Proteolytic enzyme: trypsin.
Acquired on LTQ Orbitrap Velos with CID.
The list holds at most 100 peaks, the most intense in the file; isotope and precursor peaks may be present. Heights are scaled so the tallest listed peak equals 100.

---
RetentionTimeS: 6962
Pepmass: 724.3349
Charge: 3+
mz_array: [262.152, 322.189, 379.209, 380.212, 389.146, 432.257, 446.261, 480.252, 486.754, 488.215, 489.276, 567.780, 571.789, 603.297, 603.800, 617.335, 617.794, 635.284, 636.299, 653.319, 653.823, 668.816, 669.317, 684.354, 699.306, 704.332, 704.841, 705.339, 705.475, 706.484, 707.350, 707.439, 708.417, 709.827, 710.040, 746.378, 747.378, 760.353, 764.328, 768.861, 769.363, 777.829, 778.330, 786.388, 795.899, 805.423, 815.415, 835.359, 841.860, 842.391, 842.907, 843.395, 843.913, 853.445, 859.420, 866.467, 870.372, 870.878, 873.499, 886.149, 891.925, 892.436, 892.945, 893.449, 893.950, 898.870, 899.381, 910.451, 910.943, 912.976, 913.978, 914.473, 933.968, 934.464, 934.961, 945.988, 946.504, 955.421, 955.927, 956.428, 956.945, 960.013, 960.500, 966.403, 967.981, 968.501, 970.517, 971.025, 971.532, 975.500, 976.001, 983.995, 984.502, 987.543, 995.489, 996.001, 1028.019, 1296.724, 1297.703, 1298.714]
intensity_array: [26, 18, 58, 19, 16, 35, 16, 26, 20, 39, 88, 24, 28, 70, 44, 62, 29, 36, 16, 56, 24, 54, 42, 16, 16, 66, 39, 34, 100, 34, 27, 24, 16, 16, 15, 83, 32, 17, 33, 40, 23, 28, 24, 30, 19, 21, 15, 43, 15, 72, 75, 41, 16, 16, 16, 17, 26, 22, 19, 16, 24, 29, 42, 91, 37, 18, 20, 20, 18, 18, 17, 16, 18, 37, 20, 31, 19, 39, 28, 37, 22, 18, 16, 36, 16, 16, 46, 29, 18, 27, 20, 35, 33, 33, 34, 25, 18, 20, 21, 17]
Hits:
1) GAMEVFQ[Deamidated]AMAM[Oxidation]QLEQGGLSR (0.98)
Calculated mass: 2169.9857 Da; Error: -1.3 ppm; Bond coverage: 12 of 19; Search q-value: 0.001; Precursor neutral mass: 2169.983 Da; Order not fixed by the main ion series: G1-E4, M11-L13, G17-L18, S19-R20
Assigned peaks: 262.15 y2 | 432.26 y4 | 489.28 y5 | 617.34 y6 | 746.38 y7 | 567.78 y10++ | 603.30 y11++ | 668.82 y12++ | 704.33 y13++ | 768.86 y14++ | 842.39 y15++ | 891.93 y16++ | 389.15 b4 | 488.22 b5 | 635.28 b6 | 764.33 b7 | 835.36 b8 | 966.40 b9 | 760.35 y14-NH3++ | 603.80 y11++ M+1 | 669.32 y12++ M+1 | 747.38 y7 M+1 | 769.36 y14++ M+1